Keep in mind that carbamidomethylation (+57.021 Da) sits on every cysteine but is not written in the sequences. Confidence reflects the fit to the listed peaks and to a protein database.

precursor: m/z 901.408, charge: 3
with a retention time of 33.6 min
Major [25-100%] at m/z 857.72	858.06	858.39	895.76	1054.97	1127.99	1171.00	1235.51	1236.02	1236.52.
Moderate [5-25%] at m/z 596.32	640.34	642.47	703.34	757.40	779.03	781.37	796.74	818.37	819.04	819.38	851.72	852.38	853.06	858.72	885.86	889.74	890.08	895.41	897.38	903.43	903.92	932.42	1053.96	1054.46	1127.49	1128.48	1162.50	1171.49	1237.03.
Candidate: SSQHQARIEIESFYEGEDFSETL, fairly high, 90%
PTMs: none; Formula: C117H172N30O44; Explained intensity: 39%; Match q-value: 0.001; Protein match: Endoplasmic reticulum chaperone BiP (HSPA5, P11021); Protein positions: 300-322; Residues whose order the peaks leave open: S1-E11, S12-F13, Y14-E15, E17-D18
Matched peaks:
ion	m/z
y5+	596.32
b11++	640.34
b13++	757.40
b22+++	858.06
p-H2O+++	895.76
y8+	897.38
b15++	903.92
b16++	932.42
b18++	1054.46
b19++	1127.99
b20++	1171.00
b21++	1236.02

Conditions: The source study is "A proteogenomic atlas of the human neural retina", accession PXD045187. The specimen is from Homo sapiens. Retina homogenised, reduced/alkylated, in-solution digestion with trypsin, chymotrypsin or LysC+AspN; Evosep One C18 (30 samples/day), timsTOF Pro 2, positive mode dda-PASEF. Protein cleavage by chymotrypsin. The mass spectrometer was timsTOF Pro 2. Expect fragment mass errors of up to 0.5 m/z.